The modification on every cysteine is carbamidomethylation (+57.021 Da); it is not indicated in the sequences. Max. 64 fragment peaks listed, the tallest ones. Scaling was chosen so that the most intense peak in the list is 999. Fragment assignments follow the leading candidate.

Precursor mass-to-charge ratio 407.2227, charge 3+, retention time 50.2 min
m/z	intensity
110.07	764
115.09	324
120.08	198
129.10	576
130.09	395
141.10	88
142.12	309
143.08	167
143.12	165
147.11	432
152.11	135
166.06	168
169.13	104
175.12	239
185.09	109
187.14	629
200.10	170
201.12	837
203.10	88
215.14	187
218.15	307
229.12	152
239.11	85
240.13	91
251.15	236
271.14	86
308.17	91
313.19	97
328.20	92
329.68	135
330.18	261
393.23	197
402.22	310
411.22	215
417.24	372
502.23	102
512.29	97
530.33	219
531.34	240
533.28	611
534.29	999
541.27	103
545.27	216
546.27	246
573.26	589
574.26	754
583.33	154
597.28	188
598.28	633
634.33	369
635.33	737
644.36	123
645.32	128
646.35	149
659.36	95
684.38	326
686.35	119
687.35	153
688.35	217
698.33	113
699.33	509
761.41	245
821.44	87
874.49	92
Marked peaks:
ion	m/z
immonium H	110.07
y1+	175.12
a2+	201.12
b2+	229.12
y7-H2O++	402.22
y7++	411.22
y4+	512.29
y5+	583.33
y6+	684.38
y7+	821.44
Call: DLAVHTAHSLR
Certainty: confident
Alternative assignments: -
PTMs: none
Elemental formula: C52H86N18O16
Theoretical neutral mass: 1218.6469 Da
Precursor mass error: -0.5 ppm
Intensity explained: 18%
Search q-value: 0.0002
Observed mass: 1218.646 Da

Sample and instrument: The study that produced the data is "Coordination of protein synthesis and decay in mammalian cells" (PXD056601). Organism: Mus musculus. The proteins were cleaved with trypsin. Run on Orbitrap Exploris 480, fragmented with HCD.